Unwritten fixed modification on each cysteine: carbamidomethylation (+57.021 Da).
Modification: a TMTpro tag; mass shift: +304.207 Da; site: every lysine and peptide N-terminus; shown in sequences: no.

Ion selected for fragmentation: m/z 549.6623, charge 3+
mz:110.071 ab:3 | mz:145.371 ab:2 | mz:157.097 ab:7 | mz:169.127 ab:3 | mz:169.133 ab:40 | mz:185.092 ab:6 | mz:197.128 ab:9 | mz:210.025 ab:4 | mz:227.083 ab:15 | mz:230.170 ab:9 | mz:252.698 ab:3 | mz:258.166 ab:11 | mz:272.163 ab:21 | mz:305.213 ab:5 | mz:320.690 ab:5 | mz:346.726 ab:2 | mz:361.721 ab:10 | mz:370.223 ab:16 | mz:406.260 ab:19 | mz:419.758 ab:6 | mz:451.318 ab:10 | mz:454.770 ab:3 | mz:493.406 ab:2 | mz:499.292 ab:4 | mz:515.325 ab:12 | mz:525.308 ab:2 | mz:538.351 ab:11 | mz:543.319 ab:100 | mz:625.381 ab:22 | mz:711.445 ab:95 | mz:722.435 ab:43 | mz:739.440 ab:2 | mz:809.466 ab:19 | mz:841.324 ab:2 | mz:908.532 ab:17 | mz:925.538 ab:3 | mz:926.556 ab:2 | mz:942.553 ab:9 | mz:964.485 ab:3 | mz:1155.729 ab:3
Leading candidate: THPVVSPSSK
Chance of being right: 99%
Other candidates: nothing close
Modifications: only the fixed ones; Elemental formula: C61[13C]14H125N15[15N]4O21; Share of listed intensity explained: 87%; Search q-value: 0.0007; Neutral mass: 1645.965 Da; Residues the ladder does not order: none
Assignments:
110.071: imm H
157.097: SP-CO internal
169.133: PV-CO internal
185.092: SP internal
197.128: PV internal
272.163: b2++
305.213: intact tag
320.690: b3++
361.721: y4++
370.223: b4++
406.260: b1
419.758: b5++
451.318: y1
454.770: y6++
515.325: a2
525.308: b2-H2O
538.351: y2
543.319: b2
625.381: y3
711.445: a4
722.435: y4
739.440: b4
809.466: y5
908.532: y6
925.538: b6

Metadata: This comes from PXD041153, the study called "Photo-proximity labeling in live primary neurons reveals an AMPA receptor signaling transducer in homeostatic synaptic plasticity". Sampled organism(s): Rattus norvegicus. Antibody-directed photo-proximity biotinylation in live neurons, streptavidin enrichment, digestion, TMT labelling and fractionation; nanoLC C18 120 min gradient on Orbitrap Exploris 480 with FAIMS (-50/-57/-64 V), positive DDA, HCD. Protein digestion was performed with trypsin. The peptides were measured on Orbitrap Exploris 480. Charge deconvolution was applied to those fragments whose charge was readable.